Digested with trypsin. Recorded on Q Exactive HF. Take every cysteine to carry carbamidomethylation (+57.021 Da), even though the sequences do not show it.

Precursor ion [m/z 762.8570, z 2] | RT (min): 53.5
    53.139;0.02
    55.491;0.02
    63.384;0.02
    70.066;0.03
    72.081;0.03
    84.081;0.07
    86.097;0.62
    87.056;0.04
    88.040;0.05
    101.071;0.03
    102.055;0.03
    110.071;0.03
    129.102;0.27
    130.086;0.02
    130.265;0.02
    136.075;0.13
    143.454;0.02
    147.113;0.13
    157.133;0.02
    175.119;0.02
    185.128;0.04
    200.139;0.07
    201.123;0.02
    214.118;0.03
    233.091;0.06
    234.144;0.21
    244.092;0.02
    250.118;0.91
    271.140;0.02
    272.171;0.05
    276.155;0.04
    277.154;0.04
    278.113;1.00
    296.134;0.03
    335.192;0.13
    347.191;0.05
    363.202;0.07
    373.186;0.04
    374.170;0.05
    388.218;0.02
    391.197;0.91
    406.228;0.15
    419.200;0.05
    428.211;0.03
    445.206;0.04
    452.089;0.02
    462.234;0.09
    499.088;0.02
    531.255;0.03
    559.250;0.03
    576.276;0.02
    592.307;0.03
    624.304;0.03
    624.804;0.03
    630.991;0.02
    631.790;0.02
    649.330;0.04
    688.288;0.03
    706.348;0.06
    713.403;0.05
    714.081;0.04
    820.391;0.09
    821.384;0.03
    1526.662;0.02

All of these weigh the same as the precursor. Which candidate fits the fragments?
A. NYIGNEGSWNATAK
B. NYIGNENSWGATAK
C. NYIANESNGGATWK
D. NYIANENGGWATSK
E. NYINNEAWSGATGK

Candidate D: NYIANENGGWATSK. Count the b and y ions that match: 4 for A, 4 for B, 7 for C, 13 for D and 5 for E.

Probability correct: 99%
Annotated peaks:
b2: 278.113
a2: 250.118
b3: 391.197
Imm-L/I: 86.097
y1-H2O: 129.102
y2: 234.144
y4: 406.228
y1: 147.113
Imm-Y: 136.075
y3: 335.192
y8: 820.391
b4: 462.234
a3: 363.202
Imm-K-NH3: 84.081
y7: 706.348
b3-NH3: 374.170
internal YI: 277.154
internal IA: 185.128
b4-NH3: 445.206
b3-H2O: 373.186
y6: 649.330
a1: 87.056
y12(2+) M+1: 624.804
Imm-E: 102.055
y12(2+): 624.304
b6-NH3: 688.288
y5: 592.307
internal IANE: 428.211
b5-NH3: 559.250
y1-NH3: 130.086
b5: 576.276
internal NE: 244.092
y4-H2O: 388.218
internal IA-CO: 157.133